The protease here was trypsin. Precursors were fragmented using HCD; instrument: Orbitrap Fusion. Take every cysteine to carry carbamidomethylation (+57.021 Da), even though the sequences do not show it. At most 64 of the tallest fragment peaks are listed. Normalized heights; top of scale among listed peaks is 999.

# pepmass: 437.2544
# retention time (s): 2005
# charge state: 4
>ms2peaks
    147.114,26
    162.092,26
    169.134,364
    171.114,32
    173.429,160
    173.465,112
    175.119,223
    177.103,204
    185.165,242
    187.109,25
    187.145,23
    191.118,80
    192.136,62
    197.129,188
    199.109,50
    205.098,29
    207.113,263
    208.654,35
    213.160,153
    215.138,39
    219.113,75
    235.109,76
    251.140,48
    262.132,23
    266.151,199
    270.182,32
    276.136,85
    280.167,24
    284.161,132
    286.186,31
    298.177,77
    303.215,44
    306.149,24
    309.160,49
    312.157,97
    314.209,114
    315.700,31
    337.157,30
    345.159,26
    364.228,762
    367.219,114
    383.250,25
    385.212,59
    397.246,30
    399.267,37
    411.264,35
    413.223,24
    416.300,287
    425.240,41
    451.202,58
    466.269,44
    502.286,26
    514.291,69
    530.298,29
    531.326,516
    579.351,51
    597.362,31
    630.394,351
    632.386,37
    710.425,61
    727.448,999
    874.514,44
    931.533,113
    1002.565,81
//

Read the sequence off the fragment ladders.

The precursor sits at m/z 437.2544 with charge 4+, so the neutral mass is 1744.988 Da.

Stepping through the y ions from the C-terminus, beginning from water plus a proton (19.018):
y1 175.119: +156.101 = R
y2 303.215: +128.096 = K
y3 416.300: +113.085 = L/I
y4 531.326: +115.026 = D
y5 630.394: +99.068 = V
y6 727.448: +97.054 = P
y7 874.514: +147.066 = F
y8 931.533: +57.019 = G
y9 1002.565: +71.032 = A
Last y ion to MH+: 743.43 = a gap of unknown composition

The b ions, taken from the N-terminus, build up from a proton (1.007):
b2 213.160: +212.153 = maybe L/I + V; order not shown
b3 314.209: +101.049 = T
b4 411.264: +97.055 = P
b 597.362: +186.098 = maybe W, or S + V; order not shown

Between the cleavages of b 597.362 and y 1002.565, by the precursor mass: 147.08 = F

Combined: [212.153]TP[186.098]FAGFPVDLKR. These steps give only the mass of each gap. L stands for leucine or isoleucine, which have the same mass.

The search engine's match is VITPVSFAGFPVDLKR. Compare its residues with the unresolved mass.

212.153 Da is VI, whose residues add up to 212.152.
186.098 Da is VS, whose residues add up to 186.100.
Calculated mass 1744.988 Da; observed 1744.988 Da.

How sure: firm, 99%
Assigned peaks: 169.134 -> internal-PV-28; 171.114 -> internal-TP-28; 175.119 -> y1; 177.103 -> internal-GF-28; 185.165 -> a2; 187.109 -> internal-VS; 187.145 -> internal-IT-28; 191.118 -> internal-FA-28; 197.129 -> internal-PV; 199.109 -> internal-TP; 205.098 -> internal-GF; 207.113 -> internal-SF-28; 208.654 -> y3(2+); 213.160 -> b2; 215.138 -> internal-IT; 219.113 -> internal-FA; 235.109 -> internal-SF; 266.151 -> internal-PVS-18; 276.136 -> internal-FAG; 280.167 -> internal-TPV-18; 284.161 -> internal-PVS; 286.186 -> y2-17; 298.177 -> internal-TPV; 303.215 -> y2; 312.157 -> internal-PVD; 314.209 -> b3; 315.700 -> y5(2+); 364.228 -> y6(2+); 385.212 -> internal-TPVS; 399.267 -> y3-17; 411.264 -> b4; 416.300 -> y3; 425.240 -> internal-PVDL; 466.269 -> y8(2+); 531.326 -> y4; 579.351 -> b6-18; 597.362 -> b6; 630.394 -> y5; 710.425 -> y6-17; 727.448 -> y6; 874.514 -> y7; 931.533 -> y8; 1002.565 -> y9